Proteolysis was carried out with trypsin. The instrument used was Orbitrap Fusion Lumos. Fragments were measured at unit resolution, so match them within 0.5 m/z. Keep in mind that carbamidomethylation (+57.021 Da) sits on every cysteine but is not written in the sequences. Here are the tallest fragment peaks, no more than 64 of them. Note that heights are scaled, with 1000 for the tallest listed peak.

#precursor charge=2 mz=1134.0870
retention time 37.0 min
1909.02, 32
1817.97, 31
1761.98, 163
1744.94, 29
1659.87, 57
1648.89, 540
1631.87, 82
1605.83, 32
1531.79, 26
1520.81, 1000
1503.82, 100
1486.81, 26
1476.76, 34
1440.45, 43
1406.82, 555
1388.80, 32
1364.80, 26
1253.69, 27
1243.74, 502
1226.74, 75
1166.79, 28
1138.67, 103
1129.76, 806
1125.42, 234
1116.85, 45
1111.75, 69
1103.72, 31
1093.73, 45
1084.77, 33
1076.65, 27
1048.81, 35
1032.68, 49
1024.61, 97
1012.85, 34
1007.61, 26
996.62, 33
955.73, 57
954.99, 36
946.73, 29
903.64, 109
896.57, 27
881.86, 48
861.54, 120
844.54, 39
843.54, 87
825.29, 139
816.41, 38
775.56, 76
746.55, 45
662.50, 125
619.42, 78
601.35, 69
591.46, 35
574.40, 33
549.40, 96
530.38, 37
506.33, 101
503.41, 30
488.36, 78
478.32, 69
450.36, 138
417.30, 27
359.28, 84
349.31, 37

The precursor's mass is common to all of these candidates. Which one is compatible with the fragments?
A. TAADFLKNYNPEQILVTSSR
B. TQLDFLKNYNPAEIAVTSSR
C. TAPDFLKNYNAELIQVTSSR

Candidate A. Series b and y, matched ions: 28 for A, 6 for B and 8 for C.

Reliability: 0.99
Identified fragments: 349.31 = y3+, 359.28 = b4+, 450.36 = y4+, 478.32 = a5+, 488.36 = b5-H2O+, 506.33 = b5+, 549.40 = y5+, 591.46 = a6+, 601.35 = b6-H2O+, 619.42 = b6+, 662.50 = y6+, 775.56 = y7+, 825.29 = y14++, 843.54 = b8-H2O+, 861.54 = b8+, 903.64 = y8+, 996.62 = a9+, 1007.61 = b9-NH3+, 1012.85 = y17++, 1024.61 = b9+, 1032.68 = y9+, 1111.75 = y10-H2O+, 1125.42 = parent-H2O++, 1129.76 = y10+, 1138.67 = b10+, 1226.74 = y11-NH3+, 1243.74 = y11+, 1364.80 = b12+, 1388.80 = y12-H2O+, 1406.82 = y12+, 1503.82 = y13-NH3+, 1520.81 = y13+, 1605.83 = b14+, 1631.87 = y14-NH3+, 1648.89 = y14+, 1744.94 = y15-NH3+, 1761.98 = y15+, 1817.97 = b16+, 1909.02 = y16+